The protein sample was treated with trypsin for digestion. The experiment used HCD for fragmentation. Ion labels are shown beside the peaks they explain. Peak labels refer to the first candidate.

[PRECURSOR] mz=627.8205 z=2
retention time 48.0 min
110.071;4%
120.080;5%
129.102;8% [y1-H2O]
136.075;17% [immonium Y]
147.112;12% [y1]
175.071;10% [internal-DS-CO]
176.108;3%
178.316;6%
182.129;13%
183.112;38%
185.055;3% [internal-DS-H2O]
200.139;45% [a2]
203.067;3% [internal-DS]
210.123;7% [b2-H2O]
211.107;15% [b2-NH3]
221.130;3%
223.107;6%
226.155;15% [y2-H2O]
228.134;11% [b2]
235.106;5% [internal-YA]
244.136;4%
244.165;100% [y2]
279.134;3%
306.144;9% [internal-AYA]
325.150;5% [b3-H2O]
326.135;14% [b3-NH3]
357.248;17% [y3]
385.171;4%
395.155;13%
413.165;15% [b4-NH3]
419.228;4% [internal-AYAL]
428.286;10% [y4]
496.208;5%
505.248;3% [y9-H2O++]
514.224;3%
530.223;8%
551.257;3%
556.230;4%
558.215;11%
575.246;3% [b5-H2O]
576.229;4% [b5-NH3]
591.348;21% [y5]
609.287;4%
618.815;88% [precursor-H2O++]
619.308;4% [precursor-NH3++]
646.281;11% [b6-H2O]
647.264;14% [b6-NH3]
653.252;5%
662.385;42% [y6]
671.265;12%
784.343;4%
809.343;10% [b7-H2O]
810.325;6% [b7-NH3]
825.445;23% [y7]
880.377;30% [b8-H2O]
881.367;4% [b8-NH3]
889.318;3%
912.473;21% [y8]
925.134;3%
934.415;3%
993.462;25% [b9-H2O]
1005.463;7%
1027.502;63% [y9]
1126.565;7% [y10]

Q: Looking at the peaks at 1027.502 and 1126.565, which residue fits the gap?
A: Subtraction gives 99.063, which matches the residue mass of valine (V) (99.068).

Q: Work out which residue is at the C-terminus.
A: Lysine, written K.

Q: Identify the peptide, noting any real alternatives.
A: QVDSYAYALPK
Confidence: firm

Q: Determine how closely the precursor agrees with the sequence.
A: theoretical_mz=627.8219; error=-2.2 ppm.

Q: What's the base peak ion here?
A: m/z 244.165: y2, the last 2 residues (PK), charge 1+.